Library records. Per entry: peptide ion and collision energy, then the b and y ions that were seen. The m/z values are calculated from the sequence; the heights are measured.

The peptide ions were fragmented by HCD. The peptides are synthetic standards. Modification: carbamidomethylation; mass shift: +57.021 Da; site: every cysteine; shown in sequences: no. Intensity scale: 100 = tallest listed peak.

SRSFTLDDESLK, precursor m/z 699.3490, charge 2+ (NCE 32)
m/z=1251.585; intensity=34; ion=b11
m/z=1154.558; intensity=15; ion=y10
m/z=1138.501; intensity=64; ion=b10
m/z=1067.526; intensity=5; ion=y9
m/z=1051.469; intensity=46; ion=b9
m/z=922.427; intensity=94; ion=b8
m/z=920.457; intensity=9; ion=y8
m/z=819.409; intensity=7; ion=y7
m/z=807.400; intensity=68; ion=b7
m/z=706.325; intensity=12; ion=y6
m/z=692.373; intensity=24; ion=b6
m/z=655.833; intensity=1; ion=y11 2+
m/z=591.298; intensity=32; ion=y5
m/z=579.289; intensity=16; ion=b5
m/z=569.754; intensity=8; ion=b10 2+
m/z=534.266; intensity=1; ion=y9 2+
m/z=526.238; intensity=10; ion=b9 2+
m/z=478.241; intensity=8; ion=b4
m/z=476.271; intensity=44; ion=y4
m/z=461.717; intensity=11; ion=b8 2+
m/z=404.203; intensity=2; ion=b7 2+
m/z=347.229; intensity=47; ion=y3
m/z=346.690; intensity=1; ion=b6 2+
m/z=331.172; intensity=5; ion=b3
m/z=260.197; intensity=47; ion=y2
m/z=244.140; intensity=12; ion=b2
m/z=147.113; intensity=100; ion=y1

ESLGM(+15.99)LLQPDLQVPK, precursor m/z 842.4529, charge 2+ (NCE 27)
m/z=1440.740; intensity=5; ion=b13
m/z=1354.740; intensity=6; ion=y12
m/z=1341.672; intensity=2; ion=b12
m/z=1150.683; intensity=16; ion=y10
m/z=1037.599; intensity=28; ion=y9
m/z=924.515; intensity=33; ion=y8
m/z=888.450; intensity=14; ion=b8
m/z=796.456; intensity=100; ion=y7
m/z=760.391; intensity=11; ion=b7
m/z=734.416; intensity=2; ion=y13 2+
m/z=649.363; intensity=1; ion=y11 2+
m/z=647.307; intensity=9; ion=b6
m/z=584.377; intensity=8; ion=y5
m/z=534.223; intensity=5; ion=b5
m/z=471.293; intensity=4; ion=y4
m/z=387.187; intensity=1; ion=b4
m/z=343.234; intensity=9; ion=y3
m/z=330.166; intensity=1; ion=b3
m/z=244.166; intensity=49; ion=y2
m/z=217.082; intensity=2; ion=b2
m/z=147.113; intensity=5; ion=y1

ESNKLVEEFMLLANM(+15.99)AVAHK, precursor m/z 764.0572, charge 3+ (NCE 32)
m/z=1320.650; intensity=17; ion=b11
m/z=1214.638; intensity=9; ion=y11
m/z=1207.566; intensity=39; ion=b10
m/z=1083.598; intensity=25; ion=y10
m/z=1076.526; intensity=45; ion=b9
m/z=970.514; intensity=63; ion=y9
m/z=929.457; intensity=40; ion=b8
m/z=916.476; intensity=3; ion=y16 2+
m/z=883.429; intensity=7; ion=b15 2+
m/z=859.934; intensity=3; ion=y15 2+
m/z=857.430; intensity=100; ion=y8
m/z=810.400; intensity=3; ion=y14 2+
m/z=800.415; intensity=12; ion=b7
m/z=786.393; intensity=52; ion=y7
m/z=717.371; intensity=2; ion=b12 2+
m/z=681.357; intensity=3; ion=y12 2+
m/z=672.350; intensity=17; ion=y6
m/z=671.372; intensity=17; ion=b6
m/z=660.829; intensity=8; ion=b11 2+
m/z=607.823; intensity=2; ion=y11 2+
m/z=604.287; intensity=18; ion=b10 2+
m/z=572.304; intensity=14; ion=b5
m/z=542.303; intensity=13; ion=y10 2+
m/z=538.767; intensity=28; ion=b9 2+
m/z=525.314; intensity=19; ion=y5
m/z=485.761; intensity=22; ion=y9 2+
m/z=465.232; intensity=17; ion=b8 2+
m/z=459.220; intensity=7; ion=b4
m/z=454.277; intensity=17; ion=y4
m/z=429.219; intensity=16; ion=y8 2+
m/z=393.700; intensity=9; ion=y7 2+
m/z=355.209; intensity=42; ion=y3
m/z=284.172; intensity=33; ion=y2
m/z=217.082; intensity=2; ion=b2
m/z=147.113; intensity=19; ion=y1

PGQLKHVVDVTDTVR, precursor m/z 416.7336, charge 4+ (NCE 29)
m/z=974.542; intensity=3; ion=b9
m/z=690.378; intensity=3; ion=y6
m/z=645.346; intensity=5; ion=b12 2+
m/z=591.310; intensity=25; ion=y5
m/z=587.833; intensity=3; ion=b11 2+
m/z=537.309; intensity=34; ion=b10 2+
m/z=524.319; intensity=2; ion=b5
m/z=490.262; intensity=86; ion=y4
m/z=487.775; intensity=100; ion=b9 2+
m/z=430.261; intensity=11; ion=b8 2+
m/z=396.224; intensity=7; ion=b4
m/z=392.224; intensity=8; ion=b11 3+
m/z=380.727; intensity=17; ion=b7 2+
m/z=375.235; intensity=41; ion=y3
m/z=358.542; intensity=2; ion=b10 3+
m/z=331.193; intensity=5; ion=b6 2+
m/z=325.519; intensity=11; ion=b9 3+
m/z=296.158; intensity=3; ion=y5 2+
m/z=283.140; intensity=10; ion=b3
m/z=274.187; intensity=13; ion=y2
m/z=188.121; intensity=3; ion=y3 2+
m/z=175.119; intensity=20; ion=y1
m/z=155.081; intensity=4; ion=b2

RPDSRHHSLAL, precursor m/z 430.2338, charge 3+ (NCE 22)
m/z=579.300; intensity=100; ion=b10 2+
m/z=566.797; intensity=3; ion=y10 2+
m/z=543.781; intensity=56; ion=b9 2+
m/z=540.314; intensity=2; ion=y5
m/z=518.270; intensity=2; ion=y9 2+
m/z=487.239; intensity=25; ion=b8 2+
m/z=460.757; intensity=50; ion=y8 2+
m/z=456.220; intensity=1; ion=b4
m/z=443.723; intensity=13; ion=b7 2+
m/z=403.255; intensity=3; ion=y4
m/z=375.194; intensity=3; ion=b6 2+
m/z=369.188; intensity=36; ion=b3
m/z=316.223; intensity=1; ion=y3
m/z=254.161; intensity=1; ion=b2
m/z=203.139; intensity=16; ion=y2
m/z=132.102; intensity=19; ion=y1

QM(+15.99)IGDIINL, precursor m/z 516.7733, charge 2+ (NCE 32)
m/z=674.318; intensity=77; ion=b6
m/z=561.234; intensity=43; ion=b5
m/z=276.101; intensity=27; ion=b2
m/z=246.145; intensity=45; ion=y2
m/z=132.102; intensity=100; ion=y1

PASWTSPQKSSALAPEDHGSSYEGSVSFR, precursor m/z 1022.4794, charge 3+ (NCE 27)
m/z=1653.714; intensity=24; ion=y15
m/z=1412.717; intensity=31; ion=b14
m/z=1312.615; intensity=26; ion=y25 2+
m/z=1312.592; intensity=26; ion=y12
m/z=1262.091; intensity=18; ion=y24 2+
m/z=1218.575; intensity=31; ion=y23 2+
m/z=1175.533; intensity=32; ion=y11
m/z=1041.972; intensity=14; ion=y20 2+
m/z=1031.479; intensity=12; ion=y9
m/z=974.463; intensity=15; ion=b19 2+
m/z=945.953; intensity=14; ion=b18 2+
m/z=919.421; intensity=16; ion=y17 2+
m/z=862.879; intensity=25; ion=y16 2+
m/z=827.361; intensity=100; ion=y15 2+
m/z=781.384; intensity=11; ion=y7
m/z=714.313; intensity=11; ion=y13 2+
m/z=656.799; intensity=36; ion=y12 2+
m/z=652.341; intensity=14; ion=y6
m/z=630.288; intensity=14; ion=b6
m/z=256.129; intensity=16; ion=b3
m/z=175.119; intensity=11; ion=y1
m/z=169.097; intensity=14; ion=b2